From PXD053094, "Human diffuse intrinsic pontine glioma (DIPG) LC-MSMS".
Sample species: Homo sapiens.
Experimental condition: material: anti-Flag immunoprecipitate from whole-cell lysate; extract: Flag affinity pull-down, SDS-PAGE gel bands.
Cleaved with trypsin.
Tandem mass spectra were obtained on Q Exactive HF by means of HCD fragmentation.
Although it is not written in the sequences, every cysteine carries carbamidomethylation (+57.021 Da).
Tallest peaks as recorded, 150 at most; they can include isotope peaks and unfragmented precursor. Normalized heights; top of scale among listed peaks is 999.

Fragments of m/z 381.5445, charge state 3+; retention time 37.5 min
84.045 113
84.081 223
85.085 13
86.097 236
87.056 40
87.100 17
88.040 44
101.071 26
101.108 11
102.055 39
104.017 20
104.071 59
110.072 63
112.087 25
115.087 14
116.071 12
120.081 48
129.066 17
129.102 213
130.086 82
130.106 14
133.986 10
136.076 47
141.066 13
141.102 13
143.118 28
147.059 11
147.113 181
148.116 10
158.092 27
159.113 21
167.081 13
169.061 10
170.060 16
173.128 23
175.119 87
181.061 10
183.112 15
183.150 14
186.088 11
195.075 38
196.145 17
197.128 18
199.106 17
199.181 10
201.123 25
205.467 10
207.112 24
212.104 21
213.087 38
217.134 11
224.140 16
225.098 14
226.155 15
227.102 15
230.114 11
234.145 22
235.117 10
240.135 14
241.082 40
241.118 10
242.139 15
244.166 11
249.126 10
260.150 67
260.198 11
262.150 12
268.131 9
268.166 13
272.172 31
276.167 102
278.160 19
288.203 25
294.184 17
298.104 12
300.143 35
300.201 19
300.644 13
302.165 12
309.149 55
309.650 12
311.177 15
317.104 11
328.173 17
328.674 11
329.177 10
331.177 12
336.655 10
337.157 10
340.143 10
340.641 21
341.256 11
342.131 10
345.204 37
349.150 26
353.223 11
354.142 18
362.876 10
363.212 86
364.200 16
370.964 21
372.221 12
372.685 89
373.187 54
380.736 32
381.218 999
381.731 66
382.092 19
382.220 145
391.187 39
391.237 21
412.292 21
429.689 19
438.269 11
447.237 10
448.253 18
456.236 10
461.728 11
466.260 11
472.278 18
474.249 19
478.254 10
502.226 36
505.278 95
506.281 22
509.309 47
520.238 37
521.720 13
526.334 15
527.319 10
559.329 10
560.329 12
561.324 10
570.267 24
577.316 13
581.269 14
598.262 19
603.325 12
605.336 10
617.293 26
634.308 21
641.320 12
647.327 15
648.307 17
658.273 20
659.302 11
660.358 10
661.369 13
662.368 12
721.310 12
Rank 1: KIVANPEDTR (confidence 99%)
Mods: none; Share of listed intensity explained: 25%; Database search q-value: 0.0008; Organism: Homo sapiens; Observed mass: 1141.612 Da; Residues whose order the peaks leave open: K1-V3, E7-D8
Explained peaks: imm. E-18 = 84.045, imm. K-17 = 84.081, imm. K-17 iso1 = 85.085, imm. L/I = 86.097, imm. N = 87.056, imm. L/I iso1 = 87.100, imm. D = 88.040, a1 = 101.108, imm. E = 102.055, imm. R-17 = 112.087, y1-17 = 158.092, y1 = 175.119, y7(3+) = 268.131, y2 = 276.167, y5-18(2+) = 300.143, y5-18(2+) iso1 = 300.644, y5(2+) = 309.149, y5(2+) iso1 = 309.650, b3 = 341.256, int PED = 342.131, y3-18 = 373.187, b4 = 412.292, y4-18 = 502.226, b5-17 = 509.309, y4 = 520.238, b5 = 526.334, y5 = 617.293